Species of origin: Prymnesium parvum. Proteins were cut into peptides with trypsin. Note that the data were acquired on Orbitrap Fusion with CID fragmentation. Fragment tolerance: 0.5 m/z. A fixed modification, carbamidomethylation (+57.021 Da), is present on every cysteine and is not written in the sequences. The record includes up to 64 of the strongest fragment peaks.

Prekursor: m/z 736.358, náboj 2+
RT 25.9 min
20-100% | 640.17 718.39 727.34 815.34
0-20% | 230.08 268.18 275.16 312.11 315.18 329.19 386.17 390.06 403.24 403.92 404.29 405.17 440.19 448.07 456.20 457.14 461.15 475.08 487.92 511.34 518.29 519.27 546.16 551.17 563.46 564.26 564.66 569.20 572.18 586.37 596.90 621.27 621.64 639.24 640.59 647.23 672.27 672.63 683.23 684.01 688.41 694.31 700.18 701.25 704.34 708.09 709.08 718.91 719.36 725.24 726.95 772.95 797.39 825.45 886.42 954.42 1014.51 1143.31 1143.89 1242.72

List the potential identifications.
QTVEQAPAEGAGSAR
Probability: 99%

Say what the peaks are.
815.34 [y9], 718.39 [y8], 727.34 [parent-H2O++], 640.17 [b6-NH3], 672.27 [y14++], 1014.51 [y11], 886.42 [y10], 569.20 [b5-NH3], 639.24 [b6-H2O], 518.29 [y6], 563.46 [y12-H2O++], 329.19 [b3], 954.42 [b9], 647.23 [y7], 701.25 [y8-NH3], 519.27 [y6 isotope], 390.06 [y4], 440.19 [b4-H2O], 1242.72 [y13], 312.11 [b3-NH3], 825.45 [b8], 586.37 [b5], 461.15 [y5], 230.08 [b2]

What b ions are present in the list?
b2, b3, b5, b8 and b9.

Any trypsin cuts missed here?
No missed cleavages.

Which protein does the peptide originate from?
Transcription factor CBF/NF-Y/archaeal histone domain-containing protein (AB1Y20_015966, A0AB34K215), residues 146 to 160.